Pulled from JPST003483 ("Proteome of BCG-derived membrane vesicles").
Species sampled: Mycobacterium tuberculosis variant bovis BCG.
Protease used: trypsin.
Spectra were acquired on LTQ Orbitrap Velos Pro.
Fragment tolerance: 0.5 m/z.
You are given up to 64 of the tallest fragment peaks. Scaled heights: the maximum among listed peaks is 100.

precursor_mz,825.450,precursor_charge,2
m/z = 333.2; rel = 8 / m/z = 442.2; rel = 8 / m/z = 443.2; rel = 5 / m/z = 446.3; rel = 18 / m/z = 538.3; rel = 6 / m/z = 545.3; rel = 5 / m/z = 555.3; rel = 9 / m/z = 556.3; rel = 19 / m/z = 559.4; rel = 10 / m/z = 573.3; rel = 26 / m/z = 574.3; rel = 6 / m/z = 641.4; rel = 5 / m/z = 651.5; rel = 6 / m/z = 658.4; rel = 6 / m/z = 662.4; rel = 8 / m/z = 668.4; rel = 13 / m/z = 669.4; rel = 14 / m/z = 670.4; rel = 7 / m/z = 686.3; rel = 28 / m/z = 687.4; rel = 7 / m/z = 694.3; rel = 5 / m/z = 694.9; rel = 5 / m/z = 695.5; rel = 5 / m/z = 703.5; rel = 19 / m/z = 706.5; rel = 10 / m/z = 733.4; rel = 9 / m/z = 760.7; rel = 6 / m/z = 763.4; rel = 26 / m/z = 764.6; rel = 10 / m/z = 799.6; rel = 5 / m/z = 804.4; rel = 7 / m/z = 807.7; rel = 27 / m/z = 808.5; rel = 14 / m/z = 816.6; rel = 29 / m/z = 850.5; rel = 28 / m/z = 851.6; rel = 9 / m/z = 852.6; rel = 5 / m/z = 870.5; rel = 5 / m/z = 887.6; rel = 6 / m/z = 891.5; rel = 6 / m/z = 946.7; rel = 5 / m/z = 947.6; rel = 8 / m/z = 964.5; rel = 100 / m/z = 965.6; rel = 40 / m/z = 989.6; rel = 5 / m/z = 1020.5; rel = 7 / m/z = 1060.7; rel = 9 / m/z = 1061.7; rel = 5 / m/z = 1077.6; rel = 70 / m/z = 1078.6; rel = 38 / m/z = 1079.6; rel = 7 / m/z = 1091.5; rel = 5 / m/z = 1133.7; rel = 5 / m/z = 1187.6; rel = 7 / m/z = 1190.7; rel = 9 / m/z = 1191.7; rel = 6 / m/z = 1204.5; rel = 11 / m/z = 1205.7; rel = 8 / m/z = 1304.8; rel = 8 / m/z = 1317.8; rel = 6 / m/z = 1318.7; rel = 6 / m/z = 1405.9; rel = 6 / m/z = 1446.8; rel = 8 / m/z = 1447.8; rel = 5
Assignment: MLTNLINSGFILE(+57.02)K - about even; else MLTNLINSGFILEK(+57.02) - less likely
Neutral mass: 1648.885 Da
Fragment ions for the leading candidate: 333.2 [y2] | 446.3 [y3] | 559.4 [y4] | 706.5 [y5] | 763.4 [y6] | 850.5 [y7] | 964.5 [y8] | 1077.6 [y9] | 1190.7 [y10] | 1304.8 [y11] | 1405.9 [y12] | 703.5 [y12^2] | 573.3 [b5] | 686.3 [b6] | 887.6 [b8] | 1091.5 [b10] | 1317.8 [b12] | 947.6 [y8-NH3] | 1060.7 [y9-NH3] | 442.2 [b4-H2O] | 555.3 [b5-H2O] | 556.3 [b5-NH3] | 668.4 [b6-H2O] | 669.4 [b6-NH3] | 870.5 [b8-NH3] | 1187.6 [b11-NH3] | 545.3 [a5] | 658.4 [a6] | 816.6 [parent-H2O^2] | 574.3 [b5 13C] | 670.4 [b6-NH3 13C] | 687.4 [b6 13C] | 764.6 [y6 13C] | 851.6 [y7 13C] | 965.6 [y8 13C] | 1061.7 [y9-NH3 13C] | 1078.6 [y9 13C] | 1191.7 [y10 13C]